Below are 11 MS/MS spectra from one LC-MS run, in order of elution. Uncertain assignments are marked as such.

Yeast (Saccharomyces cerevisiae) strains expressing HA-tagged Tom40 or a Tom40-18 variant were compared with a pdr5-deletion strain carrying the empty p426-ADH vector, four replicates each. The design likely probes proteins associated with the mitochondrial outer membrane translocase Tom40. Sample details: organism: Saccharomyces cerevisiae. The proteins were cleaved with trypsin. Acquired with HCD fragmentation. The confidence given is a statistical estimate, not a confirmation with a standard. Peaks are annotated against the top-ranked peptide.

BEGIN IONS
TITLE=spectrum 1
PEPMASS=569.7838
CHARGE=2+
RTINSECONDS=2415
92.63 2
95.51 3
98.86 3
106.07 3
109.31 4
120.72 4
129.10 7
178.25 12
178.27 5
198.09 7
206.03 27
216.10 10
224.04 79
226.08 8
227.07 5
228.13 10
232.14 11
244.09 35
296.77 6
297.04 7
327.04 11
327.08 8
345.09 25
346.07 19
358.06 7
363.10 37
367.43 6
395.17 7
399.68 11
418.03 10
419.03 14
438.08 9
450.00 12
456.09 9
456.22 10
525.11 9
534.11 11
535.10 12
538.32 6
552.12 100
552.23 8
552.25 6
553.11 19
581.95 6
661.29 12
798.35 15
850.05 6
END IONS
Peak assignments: y2 +GR (232.14) | y6 (661.29) | y7 +H (798.35) | y7++ (399.68) | y8++ +I (456.22) | b2 +VQ (228.13)
Interpretation: VQIHQEGN[+0.9840]GR
How sure: weak, 50%
Also possible: VQIHQ[+0.9840]EGNGR - very weak, 10%
The peaks do not settle the modification site.

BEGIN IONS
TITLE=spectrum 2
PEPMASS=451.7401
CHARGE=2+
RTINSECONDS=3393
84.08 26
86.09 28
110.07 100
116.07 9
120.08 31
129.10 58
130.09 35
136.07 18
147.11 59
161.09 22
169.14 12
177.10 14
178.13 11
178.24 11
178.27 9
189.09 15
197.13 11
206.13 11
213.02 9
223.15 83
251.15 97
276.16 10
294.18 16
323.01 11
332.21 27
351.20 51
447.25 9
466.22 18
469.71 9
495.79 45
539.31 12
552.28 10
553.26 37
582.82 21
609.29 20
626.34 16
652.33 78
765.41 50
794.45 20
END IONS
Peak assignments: y1 +K (147.11) | y2 +F (294.18) | y3 +G (351.20) | y5 +SN[+0.9840] (553.26) | y6 +V (652.33) | y7 +L (765.41) | b2 +HL (251.15) | b5 +VSN[+0.9840] (552.28) | b6 +G (609.29) | y1-H2O (129.10) | y1-NH3 (130.09) | b3-H2O (332.21) | a2 (223.15) | Imm-K-NH3 (84.08) | Imm-L/I (86.09) | Imm-H (110.07) | Imm-F (120.08)
Interpretation: HLVSN[+0.9840]GFK
How sure: very strong, 99%
Intensity explained: 71%; Bonds covered: 6 of 7; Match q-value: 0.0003; Residues the ladder does not order: S4-N5

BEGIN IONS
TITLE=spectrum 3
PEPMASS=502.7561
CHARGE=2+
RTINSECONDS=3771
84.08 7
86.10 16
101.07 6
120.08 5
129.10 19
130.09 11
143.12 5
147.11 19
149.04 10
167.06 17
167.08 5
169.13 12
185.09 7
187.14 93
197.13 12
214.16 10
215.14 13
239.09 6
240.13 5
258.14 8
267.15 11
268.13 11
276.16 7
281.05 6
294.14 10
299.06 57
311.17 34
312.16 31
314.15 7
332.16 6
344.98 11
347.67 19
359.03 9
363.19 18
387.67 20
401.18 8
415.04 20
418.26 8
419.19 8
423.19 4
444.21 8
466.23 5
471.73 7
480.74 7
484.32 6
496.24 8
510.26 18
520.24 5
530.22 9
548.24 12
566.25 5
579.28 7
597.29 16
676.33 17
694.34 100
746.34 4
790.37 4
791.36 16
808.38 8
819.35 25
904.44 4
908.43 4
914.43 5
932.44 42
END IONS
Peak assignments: y1 +K (147.11) | y2 +E (276.16) | y3 +S (363.19) | y4 +F (510.26) | y5 +S (597.29) | y6 +P (694.34) | y6++ (347.67) | y7 +N (808.38) | b2 +T[-18.0106]L (197.13) | b3 +N (311.17) | y1-H2O (129.10) | y1-NH3 (130.09) | y2-H2O (258.14) | y5-H2O (579.28) | y6-H2O (676.33) | y7-H2O (790.37) | y7-NH3 (791.36) | y8-NH3 (904.44) | b3-NH3 (294.14) | a2 (169.13) | PSF-H2O internal (314.15) | PSF internal (332.16) | PSFS internal (419.19) | PSFSE internal (548.24) | Imm-K-NH3 (84.08) | Imm-L/I (86.10) | Imm-F (120.08)
Interpretation: T[-18.0106]LNPSFSEK
How sure: strong, 90%
Intensity explained: 45%; Bonds covered: 7 of 8; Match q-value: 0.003; Residues the ladder does not order: T1-L2

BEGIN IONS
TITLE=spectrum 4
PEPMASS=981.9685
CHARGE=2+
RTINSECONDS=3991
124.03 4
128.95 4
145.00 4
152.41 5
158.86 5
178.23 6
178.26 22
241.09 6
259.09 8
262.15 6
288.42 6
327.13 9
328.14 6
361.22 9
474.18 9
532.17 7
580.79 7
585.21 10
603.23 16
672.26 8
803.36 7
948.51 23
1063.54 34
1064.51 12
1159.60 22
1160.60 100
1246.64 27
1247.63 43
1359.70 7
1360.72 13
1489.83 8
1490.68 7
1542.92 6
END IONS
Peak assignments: y2 +SR (262.15) | y3 +V (361.22) | y9 (948.51) | y10 +N[+0.9840] (1063.54) | y11 +P (1160.60) | y11++ (580.79) | y12 +S (1247.63) | y13 +I (1360.72) | b5 (474.18) | b6 +E (603.23) | b4-H2O (327.13) | b6-H2O (585.21) | EE internal (259.09)
Interpretation: AGSEEEISPN[+0.9840]STSNVVVSR
How sure: strong, 90%
Intensity explained: 62%; Bonds covered: 8 of 18; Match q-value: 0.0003; Residues the ladder does not order: A1-E5, S11-V16, S18-R19

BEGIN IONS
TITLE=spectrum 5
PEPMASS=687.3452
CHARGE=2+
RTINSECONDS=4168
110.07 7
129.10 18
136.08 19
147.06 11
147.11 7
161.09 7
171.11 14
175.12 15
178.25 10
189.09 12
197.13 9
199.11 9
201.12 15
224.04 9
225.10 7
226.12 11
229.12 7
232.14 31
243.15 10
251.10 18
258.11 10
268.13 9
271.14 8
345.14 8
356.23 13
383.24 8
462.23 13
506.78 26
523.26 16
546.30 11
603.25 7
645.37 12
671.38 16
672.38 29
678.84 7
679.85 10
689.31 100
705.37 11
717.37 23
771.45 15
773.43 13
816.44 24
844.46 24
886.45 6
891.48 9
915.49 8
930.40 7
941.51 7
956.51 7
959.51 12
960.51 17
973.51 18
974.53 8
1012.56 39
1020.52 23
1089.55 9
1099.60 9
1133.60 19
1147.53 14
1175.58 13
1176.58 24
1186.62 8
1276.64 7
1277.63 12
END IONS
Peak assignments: y1 +R (175.12) | y6 (672.38) | y7 +V (771.45) | y9 +GM (959.51) | y11 +SE (1175.58) | y12 +T (1276.64) | b2 +PT (199.11) | b6 (603.25) | b3-H2O (268.13) | a2 (171.11)
Interpretation: PTSEGMVGQLQAR
How sure: strong, 90%
Intensity explained: 14%; Bonds covered: 6 of 12; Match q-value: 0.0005; Residues the ladder does not order: S3-E4, G5-M6, G8-A12

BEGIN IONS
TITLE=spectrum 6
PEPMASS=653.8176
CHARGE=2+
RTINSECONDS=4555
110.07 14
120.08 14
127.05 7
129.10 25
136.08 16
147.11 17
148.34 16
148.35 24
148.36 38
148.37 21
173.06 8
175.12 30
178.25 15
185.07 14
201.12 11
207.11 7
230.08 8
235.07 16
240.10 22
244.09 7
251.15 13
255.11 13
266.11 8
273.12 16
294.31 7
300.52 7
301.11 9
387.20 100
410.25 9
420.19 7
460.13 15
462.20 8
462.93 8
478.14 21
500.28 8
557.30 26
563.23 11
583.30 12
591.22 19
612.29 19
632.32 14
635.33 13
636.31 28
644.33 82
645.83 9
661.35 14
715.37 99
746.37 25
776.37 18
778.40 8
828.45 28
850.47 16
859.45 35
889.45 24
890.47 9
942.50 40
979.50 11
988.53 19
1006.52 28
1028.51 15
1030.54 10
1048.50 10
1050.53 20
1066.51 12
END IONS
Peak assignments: y1 +K (147.11) | y5 (632.32) | y6 +N (746.37) | y7 +L (859.45) | y8 +F (1006.52) | b2 +GN[+0.9840] (173.06) | b3 +G (230.08) | b4 +A (301.11) | y1-H2O (129.10) | y4-NH3 (500.28) | a4 (273.12) | Imm-F (120.08)
Interpretation: GN[+0.9840]GAFLNDQEIK
How sure: strong, 90%
Intensity explained: 17%; Bonds covered: 7 of 11; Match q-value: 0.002; Residues the ladder does not order: G1-N2, D8-I11

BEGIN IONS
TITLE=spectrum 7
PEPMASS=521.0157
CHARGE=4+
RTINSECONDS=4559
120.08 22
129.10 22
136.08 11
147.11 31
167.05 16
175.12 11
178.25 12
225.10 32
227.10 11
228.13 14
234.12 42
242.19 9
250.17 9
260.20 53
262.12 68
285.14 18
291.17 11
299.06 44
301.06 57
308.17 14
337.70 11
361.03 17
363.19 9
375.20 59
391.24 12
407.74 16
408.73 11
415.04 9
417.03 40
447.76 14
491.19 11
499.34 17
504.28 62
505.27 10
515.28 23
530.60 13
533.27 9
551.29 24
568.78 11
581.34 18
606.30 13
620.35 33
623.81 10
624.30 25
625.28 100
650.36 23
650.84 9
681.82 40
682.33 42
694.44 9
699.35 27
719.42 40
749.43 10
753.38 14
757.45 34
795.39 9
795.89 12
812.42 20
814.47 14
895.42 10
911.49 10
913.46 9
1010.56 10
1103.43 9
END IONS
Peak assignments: y1 +K (147.11) | y3 +SE (363.19) | y5 +GW (606.30) | y11++ (625.28) | y12++ +L (681.82) | b3 +AVH (308.17) | b6 +VVN (620.35) | b7 +V (719.42) | y1-H2O (129.10)
Interpretation: AVHVVNVLGGREEDGWSEK
How sure: strong, 90%
Intensity explained: 21%; Bonds covered: 7 of 18; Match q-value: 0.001; Cleavage: one end was not made by the enzyme; Residues the ladder does not order: A1-H3, V4-N6, G9-D14, G15-W16, S17-E18

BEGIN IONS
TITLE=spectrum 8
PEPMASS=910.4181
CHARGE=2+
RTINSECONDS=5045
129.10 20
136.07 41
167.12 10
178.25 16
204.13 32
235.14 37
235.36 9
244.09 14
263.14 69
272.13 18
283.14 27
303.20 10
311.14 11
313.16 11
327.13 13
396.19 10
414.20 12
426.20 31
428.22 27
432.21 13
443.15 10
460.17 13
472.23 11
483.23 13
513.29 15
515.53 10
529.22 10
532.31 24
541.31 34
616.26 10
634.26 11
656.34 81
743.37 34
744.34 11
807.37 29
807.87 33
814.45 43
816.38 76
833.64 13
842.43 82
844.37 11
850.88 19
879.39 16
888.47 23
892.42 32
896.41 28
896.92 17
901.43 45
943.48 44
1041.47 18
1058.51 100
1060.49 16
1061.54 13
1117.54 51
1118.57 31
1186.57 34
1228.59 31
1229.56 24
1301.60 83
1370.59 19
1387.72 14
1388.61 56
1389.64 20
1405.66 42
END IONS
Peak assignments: y4 (432.21) | y6 +DS (634.26) | b2 +RD (272.13) | b4 +GV (428.22) | b5 +L (541.31) | b6 +D (656.34) | b7 +S (743.37) | b8 +V (842.43) | b9 +T (943.48) | b10 +D (1058.51) | b11 +Q (1186.57) | b12 +D (1301.60) | b13 +S (1388.61) | b15++ +KD (816.38) | b16++ +S[-18.0106] (850.88) | y4-H2O (414.20) | y6-H2O (616.26) | b10-NH3 (1041.47) | b13-H2O (1370.59) | b15-H2O++ (807.37) | b15-NH3++ (807.87) | p-H2O++ (901.43)
Interpretation: RDGVLDSVTDQDSKDS[-18.0106]T
How sure: weak, 45%
Also possible: RDGVLDSVTDQDSKD[-18.0106]ST - very weak, 30%; RDGVLDSVTDQDSKDST[-18.0106] - very weak, 10%
The peaks do not settle the modification site.

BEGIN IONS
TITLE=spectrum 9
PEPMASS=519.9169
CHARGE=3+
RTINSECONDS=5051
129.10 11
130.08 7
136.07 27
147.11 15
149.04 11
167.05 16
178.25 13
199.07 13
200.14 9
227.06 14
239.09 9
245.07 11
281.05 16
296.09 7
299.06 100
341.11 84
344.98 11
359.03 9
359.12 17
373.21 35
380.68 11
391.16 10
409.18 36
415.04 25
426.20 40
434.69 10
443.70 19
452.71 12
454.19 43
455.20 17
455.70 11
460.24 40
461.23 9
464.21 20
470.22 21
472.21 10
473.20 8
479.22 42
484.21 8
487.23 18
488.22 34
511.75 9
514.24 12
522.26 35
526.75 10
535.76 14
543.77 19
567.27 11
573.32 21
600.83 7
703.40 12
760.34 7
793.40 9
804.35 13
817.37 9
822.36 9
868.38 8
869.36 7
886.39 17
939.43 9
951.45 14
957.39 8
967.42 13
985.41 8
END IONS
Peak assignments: -
Interpretation: no peptide assigned

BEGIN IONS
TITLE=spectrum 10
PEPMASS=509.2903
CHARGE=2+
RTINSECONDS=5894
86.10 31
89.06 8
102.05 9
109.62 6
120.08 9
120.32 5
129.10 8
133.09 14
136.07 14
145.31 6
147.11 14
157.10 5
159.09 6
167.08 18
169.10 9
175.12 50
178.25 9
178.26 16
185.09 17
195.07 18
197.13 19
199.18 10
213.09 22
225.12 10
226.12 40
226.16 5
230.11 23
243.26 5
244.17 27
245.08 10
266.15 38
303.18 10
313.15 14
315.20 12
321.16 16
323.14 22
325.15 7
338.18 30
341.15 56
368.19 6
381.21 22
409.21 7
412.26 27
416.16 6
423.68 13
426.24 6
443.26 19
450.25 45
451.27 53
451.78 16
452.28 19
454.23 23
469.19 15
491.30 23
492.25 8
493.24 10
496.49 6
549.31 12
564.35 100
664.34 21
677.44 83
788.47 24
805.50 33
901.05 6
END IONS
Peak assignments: y1 +R (175.12) | y2 +Y (338.18) | y3 +I (451.27) | y4 +L (564.35) | y5 +L (677.44) | y6 +Q (805.50) | y7++ +P (451.78) | b2 +[+27.9949]-SP (213.09) | b3 +Q (341.15) | b4 +L (454.23) | y2-NH3 (321.16) | y6-NH3 (788.47) | y7-NH3++ (443.26) | b2-H2O (195.07) | b3-H2O (323.14) | a2 (185.09) | a3 (313.15) | PQ internal (226.12) | Imm-L/I (86.10) | Imm-Y (136.07)
Interpretation: [+27.9949]-SPQLLIYR
How sure: moderate, 70%
Also possible: [+27.9949]-SPQILIYR - very weak, 10%; S[+27.9949]PQLLIYR - very weak, 10%

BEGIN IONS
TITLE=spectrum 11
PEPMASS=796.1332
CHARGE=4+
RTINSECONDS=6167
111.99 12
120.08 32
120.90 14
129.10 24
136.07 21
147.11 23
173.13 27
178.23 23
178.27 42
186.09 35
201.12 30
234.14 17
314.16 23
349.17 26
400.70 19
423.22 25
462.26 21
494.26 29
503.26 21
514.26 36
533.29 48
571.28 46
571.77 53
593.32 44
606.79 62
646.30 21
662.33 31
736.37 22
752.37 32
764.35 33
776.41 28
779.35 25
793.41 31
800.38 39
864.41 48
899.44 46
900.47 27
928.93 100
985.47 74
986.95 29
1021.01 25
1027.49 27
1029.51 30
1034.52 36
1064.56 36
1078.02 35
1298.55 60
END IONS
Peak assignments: y1 +K (147.11) | y3 +FE (423.22) | y4 +A (494.26) | y5 +V (593.32) | y7 +AE (793.41) | y12 (1298.55) | y14++ +TK (764.35) | y16++ +SI (864.41) | y17++ +E (928.93) | y18++ +I (985.47) | y19++ +A (1021.01) | y20++ +N (1078.02) | b7 (800.38) | b7++ (400.70) | b8 +V (899.44) | b9 +Q (1027.49) | b9++ (514.26) | b10++ +N (571.28) | b11++ +A (606.79) | y1-H2O (129.10) | VT-CO internal (173.13) | NA internal (186.09) | VT internal (201.12) | Imm-F (120.08) | b10++ isotope (571.77)
Interpretation: FPM[+15.9949]HVTAVQNAIESITKGDSMDAEVAFEK
How sure: moderate, 75%